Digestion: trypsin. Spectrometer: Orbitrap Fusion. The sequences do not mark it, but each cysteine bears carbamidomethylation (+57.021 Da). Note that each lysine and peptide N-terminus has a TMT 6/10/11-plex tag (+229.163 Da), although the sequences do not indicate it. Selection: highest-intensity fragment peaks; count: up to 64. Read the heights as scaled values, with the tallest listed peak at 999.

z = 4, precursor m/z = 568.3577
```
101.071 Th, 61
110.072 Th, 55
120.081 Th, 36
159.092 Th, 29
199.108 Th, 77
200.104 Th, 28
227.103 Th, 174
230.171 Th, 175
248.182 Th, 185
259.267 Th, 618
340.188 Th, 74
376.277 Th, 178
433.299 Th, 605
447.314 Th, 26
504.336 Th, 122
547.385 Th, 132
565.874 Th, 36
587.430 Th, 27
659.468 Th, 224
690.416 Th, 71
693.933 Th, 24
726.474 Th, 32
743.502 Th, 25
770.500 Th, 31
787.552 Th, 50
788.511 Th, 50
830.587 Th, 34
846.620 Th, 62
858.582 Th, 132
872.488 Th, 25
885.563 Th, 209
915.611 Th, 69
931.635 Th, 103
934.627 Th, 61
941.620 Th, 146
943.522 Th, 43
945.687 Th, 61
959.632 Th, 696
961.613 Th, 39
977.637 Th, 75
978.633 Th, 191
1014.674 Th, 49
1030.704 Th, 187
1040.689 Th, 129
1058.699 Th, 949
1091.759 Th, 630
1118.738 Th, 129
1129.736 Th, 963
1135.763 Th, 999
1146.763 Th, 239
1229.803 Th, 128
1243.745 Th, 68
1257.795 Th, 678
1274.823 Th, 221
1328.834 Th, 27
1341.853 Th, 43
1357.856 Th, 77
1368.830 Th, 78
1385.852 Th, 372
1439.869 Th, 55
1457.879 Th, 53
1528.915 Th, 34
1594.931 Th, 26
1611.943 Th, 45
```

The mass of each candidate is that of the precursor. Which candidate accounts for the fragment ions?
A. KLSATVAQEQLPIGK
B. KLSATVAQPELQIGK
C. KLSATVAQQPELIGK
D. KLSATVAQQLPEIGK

C, that is, KLSATVAQQPELIGK. b and y ions with a match: 10 for A, 9 for B, 14 for C and 11 for D.

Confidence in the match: near certain
Marked peaks:
101.07  immonium Q
199.11  int PE-CO
200.10  int AQ
227.10  int PE
230.17  tag ion
340.19  int PEL
376.28  y1
433.30  y2
587.43  b1
659.47  y4
770.50  y5-H2O
787.55  b3
788.51  y5
830.59  a4
858.58  b4
885.56  y6
931.64  a5
941.62  b5-H2O
959.63  b5
1030.70  a6
1040.69  b6-H2O
1058.70  b6
1129.74  b7
1229.80  a8
1257.80  b8
1357.86  a9
1368.83  b9-NH3
1385.85  b9
1594.93  b11-NH3
1611.94  b11